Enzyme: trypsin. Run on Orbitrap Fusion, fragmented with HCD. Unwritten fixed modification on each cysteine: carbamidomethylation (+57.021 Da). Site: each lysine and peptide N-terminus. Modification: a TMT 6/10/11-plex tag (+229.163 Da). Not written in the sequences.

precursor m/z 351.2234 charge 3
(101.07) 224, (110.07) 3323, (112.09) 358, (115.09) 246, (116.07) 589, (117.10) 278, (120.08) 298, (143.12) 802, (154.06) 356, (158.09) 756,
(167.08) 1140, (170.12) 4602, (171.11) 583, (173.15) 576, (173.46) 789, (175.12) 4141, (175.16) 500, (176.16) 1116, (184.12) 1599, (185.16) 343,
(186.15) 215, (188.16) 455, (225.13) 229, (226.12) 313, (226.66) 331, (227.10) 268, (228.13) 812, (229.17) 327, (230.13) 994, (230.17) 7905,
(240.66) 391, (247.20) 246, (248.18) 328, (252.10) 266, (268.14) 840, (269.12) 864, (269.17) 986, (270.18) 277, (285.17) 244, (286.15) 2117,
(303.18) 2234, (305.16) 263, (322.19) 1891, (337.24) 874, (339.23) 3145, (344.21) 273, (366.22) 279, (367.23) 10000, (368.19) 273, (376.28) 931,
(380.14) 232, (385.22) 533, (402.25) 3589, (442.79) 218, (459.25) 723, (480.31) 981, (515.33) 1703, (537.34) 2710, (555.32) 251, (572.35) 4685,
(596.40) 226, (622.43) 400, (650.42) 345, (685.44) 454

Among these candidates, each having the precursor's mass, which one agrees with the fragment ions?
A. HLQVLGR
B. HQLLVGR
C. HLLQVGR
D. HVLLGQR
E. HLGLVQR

E, which is HLGLVQR. For the b and y ions, the match counts are 7 for A, 4 for B, 7 for C, 5 for D and 13 for E.

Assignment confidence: 0.99
Labelled peaks:
immonium Q: 101.07
immonium H: 110.07
immonium R-NH3: 112.09
int. LG-CO: 143.12
y_1-NH3: 158.09
int. LG: 171.11
y_1: 175.12
b_1^2: 184.12
int. VQ: 228.13
tag ion: 230.17
b_2^2: 240.66
b_3^2: 269.17
int. GLV: 270.18
y_2-H2O: 285.17
y_2-NH3: 286.15
y_2: 303.18
a_1: 339.23
b_1: 367.23
y_3-NH3: 385.22
y_3: 402.25
b_2: 480.31
y_4: 515.33
b_3: 537.34
y_5-NH3: 555.32
y_5: 572.35
a_4: 622.43
b_4: 650.42
y_6: 685.44